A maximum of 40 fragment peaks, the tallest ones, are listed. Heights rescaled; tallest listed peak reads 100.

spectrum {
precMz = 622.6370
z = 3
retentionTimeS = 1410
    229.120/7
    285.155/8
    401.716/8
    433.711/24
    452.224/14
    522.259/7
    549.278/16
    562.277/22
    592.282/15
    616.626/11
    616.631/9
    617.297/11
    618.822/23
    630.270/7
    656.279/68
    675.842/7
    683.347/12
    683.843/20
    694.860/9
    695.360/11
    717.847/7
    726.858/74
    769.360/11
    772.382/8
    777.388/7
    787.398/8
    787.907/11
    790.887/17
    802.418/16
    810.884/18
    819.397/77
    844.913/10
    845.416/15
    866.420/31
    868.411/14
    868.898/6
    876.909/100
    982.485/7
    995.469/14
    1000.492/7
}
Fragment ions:
452.224,y4
656.279,y6 +GM(ox)
769.360,y7 +I
866.420,y8 +P
433.711,y8++
995.469,y9 +E
562.277,y10++ +K
618.822,y11++ +I
683.347,y12++ +E
726.858,y13++ +S
790.887,y14++ +Q
819.397,y15++ +G
876.909,y16++ +D
229.120,b2 +ID
630.270,b6
1000.492,b9 +IKE
549.278,b10++ +P
592.282,y6-CH4SO
802.418,y8-CH4SO
401.716,y8-CH4SO++
694.860,y13-CH4SO++
717.847,y13-H2O++
787.398,y15-CH4SO++
810.884,y15-NH3++
844.913,y16-CH4SO++
982.485,b9-H2O
616.631,prec-H2O+++
683.843,y12++ M+1
695.360,y13-CH4SO++ M+1
845.416,y16-CH4SO++ M+1
Likeliest peptide: IDGQSEIKEPIGM(ox)YGGR - confident, 99%
PTMs: oxidation on M13; Monoisotopic mass: 1864.8989 Da; Backbone bonds with an ion: 12 of 16; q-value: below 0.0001; Observed mass: 1864.889 Da

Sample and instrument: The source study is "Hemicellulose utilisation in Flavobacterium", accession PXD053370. organism=Flavobacterium sp. F52. Sample details: material: whole cells; medium: minimal A medium with glucose. Proteolysis: trypsin. Instrument used: Orbitrap Fusion.